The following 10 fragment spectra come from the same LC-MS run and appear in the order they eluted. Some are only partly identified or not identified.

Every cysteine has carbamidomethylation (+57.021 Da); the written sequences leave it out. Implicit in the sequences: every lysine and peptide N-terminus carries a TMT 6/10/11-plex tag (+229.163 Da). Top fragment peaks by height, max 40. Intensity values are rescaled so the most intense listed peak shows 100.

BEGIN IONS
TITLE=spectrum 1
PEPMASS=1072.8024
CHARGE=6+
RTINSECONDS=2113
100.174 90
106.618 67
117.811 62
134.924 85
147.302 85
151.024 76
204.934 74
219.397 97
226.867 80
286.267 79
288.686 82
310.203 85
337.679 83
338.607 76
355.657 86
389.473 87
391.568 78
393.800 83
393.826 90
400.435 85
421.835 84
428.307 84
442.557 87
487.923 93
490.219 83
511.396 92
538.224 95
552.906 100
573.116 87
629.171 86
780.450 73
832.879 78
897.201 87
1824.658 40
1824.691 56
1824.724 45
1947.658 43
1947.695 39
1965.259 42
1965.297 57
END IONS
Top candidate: none found

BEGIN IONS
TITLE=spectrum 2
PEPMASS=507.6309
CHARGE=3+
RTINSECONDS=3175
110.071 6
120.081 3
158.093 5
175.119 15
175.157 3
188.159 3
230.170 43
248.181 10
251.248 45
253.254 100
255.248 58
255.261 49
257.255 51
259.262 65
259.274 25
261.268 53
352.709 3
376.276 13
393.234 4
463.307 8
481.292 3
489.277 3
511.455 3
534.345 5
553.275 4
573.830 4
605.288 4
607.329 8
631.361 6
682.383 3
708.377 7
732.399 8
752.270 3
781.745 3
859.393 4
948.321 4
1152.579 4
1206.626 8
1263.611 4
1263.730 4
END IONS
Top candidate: KSDTAANSIR 0.90
Error: -1.0 ppm
From protein: Dystonin (MGAL_10B005240, A0A8B6H9N8)
Protein's organism: Mytilus galloprovincialis
Peak identities: cleaved tag 230.17, y1 175.12, y7 732.40, y1-NH3 158.09, b7^2 573.83, y4 489.28, b5^2 481.29

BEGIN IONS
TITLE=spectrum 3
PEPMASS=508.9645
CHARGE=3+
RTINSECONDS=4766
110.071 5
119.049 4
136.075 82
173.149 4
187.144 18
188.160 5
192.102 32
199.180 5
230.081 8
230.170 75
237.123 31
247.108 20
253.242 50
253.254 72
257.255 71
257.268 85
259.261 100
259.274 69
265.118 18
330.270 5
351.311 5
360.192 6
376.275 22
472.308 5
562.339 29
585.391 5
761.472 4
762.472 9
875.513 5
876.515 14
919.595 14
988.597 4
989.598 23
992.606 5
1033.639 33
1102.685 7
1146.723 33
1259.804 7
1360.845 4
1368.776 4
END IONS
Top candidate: no reliable match

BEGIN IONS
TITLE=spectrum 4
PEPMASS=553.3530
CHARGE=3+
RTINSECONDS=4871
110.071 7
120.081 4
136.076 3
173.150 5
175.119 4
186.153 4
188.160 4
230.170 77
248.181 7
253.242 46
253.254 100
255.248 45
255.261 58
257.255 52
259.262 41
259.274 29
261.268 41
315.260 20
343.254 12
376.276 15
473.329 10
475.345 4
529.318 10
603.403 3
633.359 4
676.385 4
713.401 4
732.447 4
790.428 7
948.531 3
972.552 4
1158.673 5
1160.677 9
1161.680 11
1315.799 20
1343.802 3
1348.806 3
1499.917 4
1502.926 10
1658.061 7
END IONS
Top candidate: IPEKEQVK 0.90
Error: -0.7 ppm
From protein: Uncharacterized protein (MGAL_10B038214, A0A8B6CNY4)
Protein's organism: Mytilus galloprovincialis
Peak identities: cleaved tag 230.17, y7 1315.80, a1 315.26, y1 376.28, b1 343.25, y2 475.35, y4 732.45, y3 603.40

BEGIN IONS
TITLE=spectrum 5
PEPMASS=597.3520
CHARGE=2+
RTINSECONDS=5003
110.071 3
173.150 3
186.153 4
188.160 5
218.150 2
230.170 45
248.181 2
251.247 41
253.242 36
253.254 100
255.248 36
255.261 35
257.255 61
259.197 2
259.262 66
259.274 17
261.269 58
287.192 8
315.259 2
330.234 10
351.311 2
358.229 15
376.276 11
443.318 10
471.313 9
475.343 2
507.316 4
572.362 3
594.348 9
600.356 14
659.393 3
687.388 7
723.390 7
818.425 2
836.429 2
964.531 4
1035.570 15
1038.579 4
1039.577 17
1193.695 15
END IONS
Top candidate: GAIESMK 0.85; anything else 0.15
Error: +0.3 ppm
From protein: glutamate--tRNA ligase (MGAL_10B025301, A0A8B6H805)
Protein's organism: Mytilus galloprovincialis
Peak identities: cleaved tag 230.17, b2 358.23, prec 1193.70, b4 600.36, y1 376.28, a3 443.32, a2 330.23, b3 471.31, y3 594.35, b1 287.19, b5 687.39, y4 723.39, y2 507.32, a5 659.39, a4 572.36, a1 259.20, b6 818.43

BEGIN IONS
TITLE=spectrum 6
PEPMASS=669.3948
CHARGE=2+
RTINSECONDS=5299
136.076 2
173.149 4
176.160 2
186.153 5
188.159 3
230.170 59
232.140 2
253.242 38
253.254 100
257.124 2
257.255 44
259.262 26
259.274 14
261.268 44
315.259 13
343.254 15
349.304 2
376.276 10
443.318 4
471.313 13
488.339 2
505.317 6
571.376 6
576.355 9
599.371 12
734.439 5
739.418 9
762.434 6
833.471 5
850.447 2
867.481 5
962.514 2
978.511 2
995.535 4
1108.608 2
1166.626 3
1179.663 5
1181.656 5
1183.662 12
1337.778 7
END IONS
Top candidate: LQQYAEK 0.90
Error: -0.4 ppm
From protein: Elongation factor 1-beta (MGAL_10B089654, A0A8B6H785)
Protein's organism: Mytilus galloprovincialis
Peak identities: cleaved tag 230.17, b1 343.25, a1 315.26, b2 471.31, b3 599.37, y1 376.28, y3 576.36, y4 739.42, prec 1337.78, b4 762.43, y2 505.32, a3 571.38, a4 734.44, b5 833.47, y5 867.48, y6 995.54, a2 443.32, y6-NH3 978.51, b6 962.51, Y immonium 136.08, y5-NH3 850.45

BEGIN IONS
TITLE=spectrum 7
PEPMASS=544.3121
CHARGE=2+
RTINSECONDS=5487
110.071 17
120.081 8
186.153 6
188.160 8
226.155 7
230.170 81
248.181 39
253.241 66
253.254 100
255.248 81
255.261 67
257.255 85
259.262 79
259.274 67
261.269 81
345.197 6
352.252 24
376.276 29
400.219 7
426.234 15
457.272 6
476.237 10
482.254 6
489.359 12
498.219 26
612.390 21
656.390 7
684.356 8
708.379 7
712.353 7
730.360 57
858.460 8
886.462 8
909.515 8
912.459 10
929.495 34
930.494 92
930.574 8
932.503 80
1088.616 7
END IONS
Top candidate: no confident match

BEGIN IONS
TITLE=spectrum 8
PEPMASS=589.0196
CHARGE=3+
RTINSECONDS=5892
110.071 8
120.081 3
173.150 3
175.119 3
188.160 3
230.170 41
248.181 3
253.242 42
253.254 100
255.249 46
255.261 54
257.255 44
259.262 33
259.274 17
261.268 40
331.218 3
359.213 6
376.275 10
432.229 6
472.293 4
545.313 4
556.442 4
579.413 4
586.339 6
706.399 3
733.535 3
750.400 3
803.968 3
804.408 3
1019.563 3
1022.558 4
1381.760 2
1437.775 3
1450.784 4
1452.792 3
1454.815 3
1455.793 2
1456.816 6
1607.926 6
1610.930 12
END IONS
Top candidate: ELNMSIDKK 0.75; anything else 0.25
Peak identities: cleaved tag 230.17, y1 376.28, b1 359.21, b3 586.34, b2 472.29, a1 331.22, b5 804.41, y2 733.54

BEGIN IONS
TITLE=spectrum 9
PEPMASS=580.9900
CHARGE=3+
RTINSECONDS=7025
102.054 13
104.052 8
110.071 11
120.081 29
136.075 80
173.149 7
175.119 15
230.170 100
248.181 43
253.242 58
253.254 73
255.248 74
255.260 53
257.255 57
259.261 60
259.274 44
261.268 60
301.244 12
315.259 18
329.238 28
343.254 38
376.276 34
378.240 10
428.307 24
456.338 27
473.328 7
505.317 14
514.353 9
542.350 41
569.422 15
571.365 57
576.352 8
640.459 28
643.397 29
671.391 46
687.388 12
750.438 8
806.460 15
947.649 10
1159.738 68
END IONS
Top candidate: none found

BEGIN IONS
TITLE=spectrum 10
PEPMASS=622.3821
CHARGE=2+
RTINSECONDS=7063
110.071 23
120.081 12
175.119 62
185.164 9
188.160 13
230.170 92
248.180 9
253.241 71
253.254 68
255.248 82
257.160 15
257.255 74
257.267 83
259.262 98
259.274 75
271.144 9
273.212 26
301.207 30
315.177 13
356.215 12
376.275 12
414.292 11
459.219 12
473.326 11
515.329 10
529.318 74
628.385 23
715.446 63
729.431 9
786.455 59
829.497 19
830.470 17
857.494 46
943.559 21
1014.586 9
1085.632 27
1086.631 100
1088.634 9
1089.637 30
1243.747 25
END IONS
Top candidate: DILGTQLVR 0.65; anything else 0.35
Peak identities: cleaved tag 230.17, y1 175.12, b6 857.49, prec 1243.75, b4 628.39, a6 829.50, y2-NH3 257.16, y4 515.33, b5 729.43

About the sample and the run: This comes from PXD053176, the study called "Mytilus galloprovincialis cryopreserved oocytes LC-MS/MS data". Sample from Mytilus galloprovincialis. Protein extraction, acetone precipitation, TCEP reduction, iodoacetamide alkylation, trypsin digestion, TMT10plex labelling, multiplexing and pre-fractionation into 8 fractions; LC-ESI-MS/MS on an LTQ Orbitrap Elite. Recorded for this sample: material: oocytes; multiplexed conditions: seawater control, DMSO 1.5 M, ethylene glycol 1.5 M, each cryoprotectant with flash freezing or monitored slow freezing; fraction: 5. The proteins had been digested by trypsin. The instrument in this experiment was LTQ Orbitrap Elite.